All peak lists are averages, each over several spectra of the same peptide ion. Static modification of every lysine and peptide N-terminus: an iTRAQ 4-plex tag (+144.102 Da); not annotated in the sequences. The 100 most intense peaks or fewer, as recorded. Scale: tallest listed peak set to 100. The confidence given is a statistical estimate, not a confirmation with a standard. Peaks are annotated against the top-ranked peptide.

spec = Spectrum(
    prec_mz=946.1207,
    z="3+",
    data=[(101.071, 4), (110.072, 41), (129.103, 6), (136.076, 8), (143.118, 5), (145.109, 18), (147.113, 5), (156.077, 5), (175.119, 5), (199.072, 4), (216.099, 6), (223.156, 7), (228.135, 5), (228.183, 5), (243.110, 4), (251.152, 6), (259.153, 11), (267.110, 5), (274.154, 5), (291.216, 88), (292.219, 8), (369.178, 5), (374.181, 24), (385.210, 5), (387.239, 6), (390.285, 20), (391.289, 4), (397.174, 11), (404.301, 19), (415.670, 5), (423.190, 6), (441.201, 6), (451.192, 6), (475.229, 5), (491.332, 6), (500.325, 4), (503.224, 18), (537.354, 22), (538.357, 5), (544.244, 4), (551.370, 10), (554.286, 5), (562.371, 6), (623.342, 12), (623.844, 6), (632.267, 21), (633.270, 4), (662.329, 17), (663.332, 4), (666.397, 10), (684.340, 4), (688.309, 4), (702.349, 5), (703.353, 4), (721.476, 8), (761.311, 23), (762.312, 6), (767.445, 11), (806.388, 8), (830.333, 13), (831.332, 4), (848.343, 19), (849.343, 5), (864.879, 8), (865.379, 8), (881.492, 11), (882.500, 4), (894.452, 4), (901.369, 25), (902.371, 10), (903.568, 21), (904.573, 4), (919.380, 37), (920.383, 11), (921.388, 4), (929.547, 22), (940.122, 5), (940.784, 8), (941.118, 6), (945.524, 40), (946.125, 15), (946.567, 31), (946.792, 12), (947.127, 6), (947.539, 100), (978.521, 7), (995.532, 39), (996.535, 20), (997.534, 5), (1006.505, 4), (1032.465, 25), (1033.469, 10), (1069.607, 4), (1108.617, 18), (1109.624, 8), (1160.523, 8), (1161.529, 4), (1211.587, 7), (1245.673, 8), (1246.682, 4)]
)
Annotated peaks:
- 291.216: y1
- 110.072: imm H
- 995.532: y7
- 919.380: b7
- 901.369: b7-18
- 1032.465: b8
- 374.181: b2
- 761.311: b5
- 537.354: y3
- 632.267: b4
- 390.285: y2
- 996.535: y7 isotope
- 848.343: b6
- 145.109: intact tag
- 503.224: b3
- 1108.617: y8
- 946.125: parent^3+
- 830.333: b6-18
- 623.342: y9^2+
- 259.153: b1
- 881.492: y6
- 920.383: b7 isotope
- 767.445: y5
- 902.371: b7-18 isotope
- 666.397: y4
- 1033.469: b8 isotope
- 864.879: b14^2+
- 1160.523: b9
- 865.379: b14^2+ isotope
- 292.219: y1 isotope
- 1109.624: y8 isotope
- 1245.673: y9
- 223.156: internal-HI-28
- 762.312: b5 isotope
- 216.099: internal-NT
- 251.152: internal-HI
- 623.844: y9^2+ isotope
- 267.110: internal-EH
- 475.229: a3
- 228.135: internal-IN
- 997.534: y7 2nd isotope
- 849.343: b6 isotope
- 940.122: parent-18^3+
- 538.357: y3 isotope
- 831.332: b6-18 isotope
- 1161.529: b9 isotope
- 101.071: imm Q
- 633.270: b4 isotope
- 1246.682: y9 isotope
- 921.388: b7 2nd isotope
- 882.500: y6 isotope
- 243.110: internal-QN
- 391.289: y2 isotope
First choice: NDEEESAIQNTSEHINNTEFVK (99%)
Mods: only the fixed ones; Formula: C113[13C]6H186N32[15N]2O46; Monoisotopic mass: 2835.3402 Da; Bond coverage: 18 of 21; Order not fixed by the main ion series: N10-E13

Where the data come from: The biological source of the sample is Plasmodium falciparum. These are HCD spectra.